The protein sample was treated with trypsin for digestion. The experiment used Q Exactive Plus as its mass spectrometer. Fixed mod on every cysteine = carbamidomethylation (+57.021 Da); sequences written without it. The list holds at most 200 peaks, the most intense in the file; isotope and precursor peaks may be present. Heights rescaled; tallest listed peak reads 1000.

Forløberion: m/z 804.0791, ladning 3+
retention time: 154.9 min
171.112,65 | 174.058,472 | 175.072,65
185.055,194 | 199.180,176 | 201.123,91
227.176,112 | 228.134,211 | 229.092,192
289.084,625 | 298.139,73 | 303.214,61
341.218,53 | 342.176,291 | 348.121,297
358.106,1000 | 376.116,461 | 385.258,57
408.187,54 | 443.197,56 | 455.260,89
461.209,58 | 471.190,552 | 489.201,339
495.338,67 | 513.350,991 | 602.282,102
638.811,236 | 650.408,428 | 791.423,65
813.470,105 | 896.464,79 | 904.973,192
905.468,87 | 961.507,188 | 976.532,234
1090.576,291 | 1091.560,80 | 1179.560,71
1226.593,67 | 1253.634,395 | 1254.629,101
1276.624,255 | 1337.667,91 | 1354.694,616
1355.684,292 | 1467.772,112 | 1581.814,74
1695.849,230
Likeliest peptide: [Acetyl]-MDSIIINNLTYNYYHPLRK
ID confidence: 0.99
Competing matches: none
Modified residues: acetylation on the N-terminus; Chemical formula: C110H168N28O31S; Monoisotopic mass: 2409.2151 Da; Precursor mass error: +0.2 ppm; Explained intensity: 85%; Backbone bonds with an ion: 16 of 18; Source protein: CCR4-associated factor 16, putative (PBANKA_1010800, A0A509AJJ9); Taxon: Plasmodium berghei; Precursor neutral mass: 2409.215 Da; Order not fixed by the main ion series: P16-L17, R18-K19
Fragment assignments:
358.106	b3-H2O
513.350	y4
289.084	b2
1354.694	y10
471.190	b4-H2O
174.058	b1
376.116	b3
650.408	y5
1253.634	y9
489.201	b4
348.121	a3
1090.576	y8
342.176	int. INN
976.532	y7
1695.849	y13
228.134	int. IN
229.092	int. NN
904.973	y14²⁺
961.507	y15²⁺
199.180	int. II-CO
227.176	int. II
1467.772	y11
813.470	y6
602.282	b5
1254.629	y9 iso1
1337.667	y10-NH3
201.123	int. SI
455.260	int. IINN
905.468	y14²⁺ iso1
896.464	y14-NH3²⁺
1581.814	y12
495.338	y4-H2O
303.214	y2
341.218	int. IIN